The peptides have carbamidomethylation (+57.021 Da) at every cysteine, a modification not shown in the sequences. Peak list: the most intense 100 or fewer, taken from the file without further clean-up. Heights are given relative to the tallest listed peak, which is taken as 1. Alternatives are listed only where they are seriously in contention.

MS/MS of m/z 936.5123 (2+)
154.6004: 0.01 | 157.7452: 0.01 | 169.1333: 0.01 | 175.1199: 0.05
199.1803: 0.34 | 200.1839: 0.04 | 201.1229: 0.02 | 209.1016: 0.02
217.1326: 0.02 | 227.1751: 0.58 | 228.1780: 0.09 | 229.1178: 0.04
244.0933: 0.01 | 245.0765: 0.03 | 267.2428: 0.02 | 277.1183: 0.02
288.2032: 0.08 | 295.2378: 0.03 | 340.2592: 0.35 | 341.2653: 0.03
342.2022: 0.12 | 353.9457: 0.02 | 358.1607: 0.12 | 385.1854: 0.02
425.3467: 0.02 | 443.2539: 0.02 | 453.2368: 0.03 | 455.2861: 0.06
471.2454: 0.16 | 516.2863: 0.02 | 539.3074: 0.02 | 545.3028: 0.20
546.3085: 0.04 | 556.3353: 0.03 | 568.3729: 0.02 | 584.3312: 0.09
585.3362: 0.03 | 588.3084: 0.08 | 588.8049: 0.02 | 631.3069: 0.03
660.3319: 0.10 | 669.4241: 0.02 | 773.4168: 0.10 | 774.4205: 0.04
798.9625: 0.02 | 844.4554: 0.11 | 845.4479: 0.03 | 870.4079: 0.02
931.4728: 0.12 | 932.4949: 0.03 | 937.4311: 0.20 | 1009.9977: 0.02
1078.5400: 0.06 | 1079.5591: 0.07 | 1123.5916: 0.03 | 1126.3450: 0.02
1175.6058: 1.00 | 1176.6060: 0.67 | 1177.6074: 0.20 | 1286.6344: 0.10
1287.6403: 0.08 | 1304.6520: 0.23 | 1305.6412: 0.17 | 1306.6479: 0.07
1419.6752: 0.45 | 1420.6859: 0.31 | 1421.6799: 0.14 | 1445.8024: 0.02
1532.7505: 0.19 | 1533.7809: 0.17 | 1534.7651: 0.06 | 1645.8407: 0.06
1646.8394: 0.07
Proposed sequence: LLLLDEPFSALDQELR
Probability: 99%
Other contenders: none
PTMs: none
Formula: C85H138N20O27
Precursor mass error: +3.2 ppm
Explained intensity: 82%
Fragment annotation: 1175.6058 = y10; 1176.6060 = y10 M+1; 227.1751 = b2; 1419.6752 = y12; 340.2592 = b3; 199.1803 = a2; 1420.6859 = y12 M+1; 1304.6520 = y11; 545.3028 = y4; 1177.6074 = y10 M+2; 1532.7505 = y13; 471.2454 = internal-LLDE; 1421.6799 = y12 M+2; 931.4728 = y8; 342.2022 = internal-LLD; 358.1607 = internal-LDE; 844.4554 = y7; 773.4168 = y6; 660.3319 = y5; 1286.6344 = y11-H2O; 228.1780 = b2 M+1; 1287.6403 = y11-H2O M+1; 288.2032 = y2; 588.3084 = y10++; 1646.8394 = y14 M+1; 455.2861 = internal-LLLD; 1078.5400 = y9; 1645.8407 = y14; 175.1199 = y1; 546.3085 = y4 M+1; 774.4205 = y6 M+1; 229.1178 = internal-LD; 200.1839 = a2 M+1; 245.0765 = internal-DE; 341.2653 = b3 M+1; 631.3069 = internal-PFSALD; 568.3729 = b5; 588.8049 = y10++ M+1; 201.1229 = internal-LD-CO; 244.0933 = internal-DQ

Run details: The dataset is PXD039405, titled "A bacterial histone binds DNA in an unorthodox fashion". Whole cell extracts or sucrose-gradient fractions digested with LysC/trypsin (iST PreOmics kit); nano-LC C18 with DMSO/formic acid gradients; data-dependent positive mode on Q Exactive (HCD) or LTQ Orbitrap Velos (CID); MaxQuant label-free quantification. The sample: organism: Bdellovibrio bacteriovorus; material: cells; extract: whole cell extract; method: Q Exactive, HCD, 120 min gradient. Digestion protease: trypsin. The fragmentation method was HCD.